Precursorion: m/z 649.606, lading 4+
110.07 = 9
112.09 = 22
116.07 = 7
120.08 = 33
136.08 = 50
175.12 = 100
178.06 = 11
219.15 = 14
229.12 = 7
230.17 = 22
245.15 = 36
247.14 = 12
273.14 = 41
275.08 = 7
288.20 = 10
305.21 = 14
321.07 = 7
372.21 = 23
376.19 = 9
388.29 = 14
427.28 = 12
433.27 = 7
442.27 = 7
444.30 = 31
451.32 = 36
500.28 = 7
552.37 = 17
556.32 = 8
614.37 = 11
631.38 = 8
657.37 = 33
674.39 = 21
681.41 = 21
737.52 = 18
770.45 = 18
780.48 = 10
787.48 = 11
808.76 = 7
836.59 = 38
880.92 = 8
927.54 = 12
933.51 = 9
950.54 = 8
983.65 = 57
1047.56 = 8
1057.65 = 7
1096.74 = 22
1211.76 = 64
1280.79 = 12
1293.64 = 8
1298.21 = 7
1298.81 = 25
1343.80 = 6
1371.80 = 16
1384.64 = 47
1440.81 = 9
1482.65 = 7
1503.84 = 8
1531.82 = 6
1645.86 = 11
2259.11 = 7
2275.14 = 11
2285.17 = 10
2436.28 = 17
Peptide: (+304.21)-K(+304.21)VFLDC(+57.02)C(+57.02)NYITELRR - 0.99
Mods: a TMTpro tag on the N-terminus, a TMTpro tag on K1, carbamidomethylation on C6 and carbamidomethylation on C7
Monoisotopic mass: 2594.3958 Da
Backbone bonds with an ion: 12 of 14
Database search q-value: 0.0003
Order not shown by the fragments: T11-E12, L13-R14
Peak annotations: y1 = 175.12; y3 = 444.30; y5 = 674.39; y6 = 787.48; y7 = 950.54; y10 = 1384.64; b1 = 737.52; b2 = 836.59; b3 = 983.65; b4 = 1096.74; b5 = 1211.76; b6 = 1371.80; b7 = 1531.82; b8 = 1645.86; y3-NH3 = 427.28; y4-NH3 = 556.32; y5-NH3 = 657.37; y6-NH3 = 770.45; y7-NH3 = 933.51; y8-NH3 = 1047.56; y11-NH3 = 1482.65; a6 = 1343.80; a7 = 1503.84; parent++ = 1298.21; int VF-CO = 219.15; int LD = 229.12; int VF = 247.14; int C(+57.02)N = 275.08; int C(+57.02)C(+57.02) = 321.07; int FLD = 376.19; int TELR = 500.28; R-NH3 immonium = 112.09; F immonium = 120.08; Y immonium = 136.08; intact tag = 305.21

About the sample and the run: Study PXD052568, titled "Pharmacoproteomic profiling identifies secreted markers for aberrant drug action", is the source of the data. The sample analysed here came from Homo sapiens. Recorded for this sample: strain: HepaRG. The protease here was trypsin.